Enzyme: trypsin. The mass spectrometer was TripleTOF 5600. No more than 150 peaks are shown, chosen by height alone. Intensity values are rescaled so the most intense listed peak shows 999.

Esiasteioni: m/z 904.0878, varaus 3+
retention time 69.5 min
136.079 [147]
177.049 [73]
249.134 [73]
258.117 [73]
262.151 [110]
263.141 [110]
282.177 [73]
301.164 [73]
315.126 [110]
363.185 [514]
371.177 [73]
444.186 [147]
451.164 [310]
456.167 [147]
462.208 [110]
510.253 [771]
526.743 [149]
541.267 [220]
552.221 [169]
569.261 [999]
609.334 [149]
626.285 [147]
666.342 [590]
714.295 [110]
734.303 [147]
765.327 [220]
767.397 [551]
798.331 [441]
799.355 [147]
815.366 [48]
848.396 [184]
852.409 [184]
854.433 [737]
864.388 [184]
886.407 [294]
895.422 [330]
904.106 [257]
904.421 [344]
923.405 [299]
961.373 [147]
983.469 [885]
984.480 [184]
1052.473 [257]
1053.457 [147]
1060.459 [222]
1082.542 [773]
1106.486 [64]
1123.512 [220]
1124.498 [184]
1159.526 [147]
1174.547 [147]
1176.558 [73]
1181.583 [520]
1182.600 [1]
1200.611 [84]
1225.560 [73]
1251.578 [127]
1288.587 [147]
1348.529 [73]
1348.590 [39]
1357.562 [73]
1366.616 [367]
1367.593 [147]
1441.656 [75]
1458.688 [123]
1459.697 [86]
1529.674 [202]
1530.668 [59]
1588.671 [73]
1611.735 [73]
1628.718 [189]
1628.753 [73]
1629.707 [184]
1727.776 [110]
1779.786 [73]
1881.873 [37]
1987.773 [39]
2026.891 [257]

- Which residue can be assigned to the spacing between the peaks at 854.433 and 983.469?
  The residue matching the gap of 129.036 is glutamate (E), residue mass 129.043.

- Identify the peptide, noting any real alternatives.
  NPEDIPWAEAGADYVVESTGVFTDK
Reliability: almost certain

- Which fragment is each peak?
  363.185  y3
510.253  y4
609.334  y5
666.342  y6
767.397  y7
854.433  y8
983.469  y9
1082.542  y10
1181.583  y11
456.167  b4
569.261  b5
1052.473  b9
1123.512  b10
1251.578  b12
1366.616  b13
1529.674  b14
1628.718  b15
1727.776  b16
1441.656  y13-H2O
1176.558  y22-H2O²⁺
552.221  b5-NH3
1106.486  b10-NH3
1348.590  b13-H2O
1611.735  b15-NH3
2026.891  b19-H2O
541.267  a5
263.141  int YV
136.079  immonium Y
984.480  y9 M+1
1530.668  b14 M+1

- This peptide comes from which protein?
  Glyceraldehyde-3-phosphate dehydrogenase GAPC1, cytosolic (GAPC1, P25858), residues 85 to 109 (not unique: other genes encoding it, 3).

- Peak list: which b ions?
  b4, b5, b9, b10, b12, b13, b14, b15 and b16.